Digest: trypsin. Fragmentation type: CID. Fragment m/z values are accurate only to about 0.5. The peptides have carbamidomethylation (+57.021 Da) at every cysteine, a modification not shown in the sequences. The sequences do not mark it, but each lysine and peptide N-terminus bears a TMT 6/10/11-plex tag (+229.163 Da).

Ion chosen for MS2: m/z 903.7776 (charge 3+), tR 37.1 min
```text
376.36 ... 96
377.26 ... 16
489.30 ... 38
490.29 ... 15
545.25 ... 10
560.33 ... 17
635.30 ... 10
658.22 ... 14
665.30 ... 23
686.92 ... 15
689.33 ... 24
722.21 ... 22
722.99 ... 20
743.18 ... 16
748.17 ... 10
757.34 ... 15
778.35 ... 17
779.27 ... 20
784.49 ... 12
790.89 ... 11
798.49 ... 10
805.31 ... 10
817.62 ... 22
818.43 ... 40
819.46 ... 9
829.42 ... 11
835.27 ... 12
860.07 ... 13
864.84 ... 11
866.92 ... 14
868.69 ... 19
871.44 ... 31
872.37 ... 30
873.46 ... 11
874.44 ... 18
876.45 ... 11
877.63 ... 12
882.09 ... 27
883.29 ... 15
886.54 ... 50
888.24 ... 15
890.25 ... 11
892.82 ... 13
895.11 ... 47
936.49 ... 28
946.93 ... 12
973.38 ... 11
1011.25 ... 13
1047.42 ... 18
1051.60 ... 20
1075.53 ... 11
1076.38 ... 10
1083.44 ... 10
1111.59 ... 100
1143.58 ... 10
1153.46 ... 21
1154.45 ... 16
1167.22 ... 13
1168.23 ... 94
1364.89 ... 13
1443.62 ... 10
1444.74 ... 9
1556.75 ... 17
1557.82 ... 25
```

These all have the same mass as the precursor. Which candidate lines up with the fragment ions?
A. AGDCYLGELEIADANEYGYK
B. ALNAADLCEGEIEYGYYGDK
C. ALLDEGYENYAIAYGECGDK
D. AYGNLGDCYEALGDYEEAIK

Final answer: D, AYGNLGDCYEALGDYEEAIK. The b and y ions that match come to 4 for A, 2 for B, 2 for C and 12 for D.

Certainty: 0.99
Marked peaks:
ion	m/z
y1+	376.36
y1+ isotope	377.26
y2+	489.30
y2+ isotope	490.29
y3+	560.33
b4+	635.30
b10++	686.92
y4+	689.33
b11++	722.21
b12++	779.27
b13-H2O++	798.49
b6+	805.31
y5+	818.43
y5+ isotope	819.46
b14++	864.84
y13-H2O++	886.54
y13++	895.11
b17++	1075.53
y8+	1153.46
y8+ isotope	1154.45
b11+	1443.62
b11+ isotope	1444.74
b12+	1556.75